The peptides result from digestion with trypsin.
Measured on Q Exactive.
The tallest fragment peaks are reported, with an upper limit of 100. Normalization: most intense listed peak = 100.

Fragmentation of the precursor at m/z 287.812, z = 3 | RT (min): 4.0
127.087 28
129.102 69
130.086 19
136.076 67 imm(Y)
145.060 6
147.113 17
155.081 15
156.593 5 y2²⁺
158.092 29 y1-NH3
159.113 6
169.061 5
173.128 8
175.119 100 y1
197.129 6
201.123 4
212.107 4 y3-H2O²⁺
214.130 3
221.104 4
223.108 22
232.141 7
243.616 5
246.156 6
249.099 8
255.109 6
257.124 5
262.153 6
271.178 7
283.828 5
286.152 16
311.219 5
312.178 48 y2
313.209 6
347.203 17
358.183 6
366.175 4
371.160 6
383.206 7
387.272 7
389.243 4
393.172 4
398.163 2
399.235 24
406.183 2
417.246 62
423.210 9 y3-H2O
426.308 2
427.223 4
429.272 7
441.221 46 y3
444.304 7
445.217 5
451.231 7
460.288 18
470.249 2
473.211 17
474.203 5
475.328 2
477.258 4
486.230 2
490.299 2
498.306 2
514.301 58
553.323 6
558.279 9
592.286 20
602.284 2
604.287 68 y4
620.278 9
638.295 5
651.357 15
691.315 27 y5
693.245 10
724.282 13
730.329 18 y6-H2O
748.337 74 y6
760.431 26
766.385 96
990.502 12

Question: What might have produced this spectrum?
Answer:
1. LGSYEHR (99%)

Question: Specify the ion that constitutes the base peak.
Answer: Peak at m/z 175.119, assigned y1: the last residue (R), charge 1+.